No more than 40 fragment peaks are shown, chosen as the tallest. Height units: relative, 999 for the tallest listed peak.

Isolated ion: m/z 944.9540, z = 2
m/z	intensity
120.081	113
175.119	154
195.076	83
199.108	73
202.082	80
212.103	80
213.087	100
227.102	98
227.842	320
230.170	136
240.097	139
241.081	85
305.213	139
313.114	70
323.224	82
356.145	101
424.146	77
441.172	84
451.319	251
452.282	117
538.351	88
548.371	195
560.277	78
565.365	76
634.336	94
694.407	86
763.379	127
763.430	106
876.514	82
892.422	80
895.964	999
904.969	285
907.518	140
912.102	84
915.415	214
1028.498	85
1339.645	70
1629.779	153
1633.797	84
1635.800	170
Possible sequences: {"(tmtpro)-FLES(ph)LPEEEQQR": "99%"}
Modifications: a TMTpro tag on the N-terminus and phosphorylation on S4
Elemental formula: C73[13C]7H127N18[15N]2O30P
Monoisotopic mass: 1887.8940 Da
Precursor error: -0.3 ppm
Share of listed intensity explained: 43%
Cleavages seen: 7 of 11
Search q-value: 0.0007
Species: Homo sapiens
Neutral mass: 1887.893 Da
Residues the ladder does not order: P6-E8, E9-Q11
Explained peaks: prec-H3PO4(2+) = 895.964; y7 = 915.415; y1 = 175.119; cleaved tag = 305.213; b1 = 452.282; imm. F = 120.081; b4-H3PO4 = 763.430; int PEE = 356.145; b3 = 694.407; y8 = 1028.498; b5-H3PO4 = 876.514; y4 = 560.277; b2 = 565.365; y11-H3PO4 = 1339.645

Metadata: The sample was sourced from Homo sapiens. Recorded for this sample: method: TMTpro 18-plex, Orbitrap HCD MS2. Proteins were subjected to digestion with trypsin. How were the ions fragmented? By HCD.